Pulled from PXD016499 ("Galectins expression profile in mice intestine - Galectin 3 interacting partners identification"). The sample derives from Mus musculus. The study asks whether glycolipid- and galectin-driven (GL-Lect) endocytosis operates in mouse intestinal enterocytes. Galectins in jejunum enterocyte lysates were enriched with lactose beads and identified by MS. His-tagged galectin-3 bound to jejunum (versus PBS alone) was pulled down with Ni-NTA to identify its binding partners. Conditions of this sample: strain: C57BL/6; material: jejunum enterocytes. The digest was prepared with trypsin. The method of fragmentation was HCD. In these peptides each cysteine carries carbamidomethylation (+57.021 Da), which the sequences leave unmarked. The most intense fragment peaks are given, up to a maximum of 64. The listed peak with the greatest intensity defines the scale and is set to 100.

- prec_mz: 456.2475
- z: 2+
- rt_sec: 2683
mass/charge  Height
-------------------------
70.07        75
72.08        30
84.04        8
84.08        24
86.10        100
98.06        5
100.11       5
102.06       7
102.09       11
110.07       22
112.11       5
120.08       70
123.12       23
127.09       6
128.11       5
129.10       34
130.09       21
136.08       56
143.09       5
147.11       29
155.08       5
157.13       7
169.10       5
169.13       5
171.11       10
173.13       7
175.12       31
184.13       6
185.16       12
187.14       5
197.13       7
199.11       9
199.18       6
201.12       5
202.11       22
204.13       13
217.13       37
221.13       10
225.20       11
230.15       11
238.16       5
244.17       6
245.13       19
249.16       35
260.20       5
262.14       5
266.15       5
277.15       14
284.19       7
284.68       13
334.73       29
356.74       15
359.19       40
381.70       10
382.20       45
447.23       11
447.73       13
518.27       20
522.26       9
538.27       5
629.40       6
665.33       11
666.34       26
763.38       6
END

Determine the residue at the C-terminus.
Residue: lysine (K).

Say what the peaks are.
y1 147.11 | y2 262.14 | y3 359.19 | y4 522.26 | b2 277.15 | y1-H2O 129.10 | y1-NH3 130.09 | a2 249.16 | precursor-NH3^2+ 447.73 | P immonium 70.07 | K-NH3 immonium 84.08 | L/I immonium 86.10 | Y immonium 136.08

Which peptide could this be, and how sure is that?
IYIYPDK (prob. 0.98)

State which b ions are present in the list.
b2.

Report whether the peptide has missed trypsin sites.
Zero missed sites.

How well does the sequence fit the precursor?
Taking 456.2473 as the calculated m/z, the error equals +0.5 ppm.

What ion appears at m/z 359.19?
The peak at m/z 359.19 is assigned to y3, which represents the last 3 residues (PDK), charge 1+.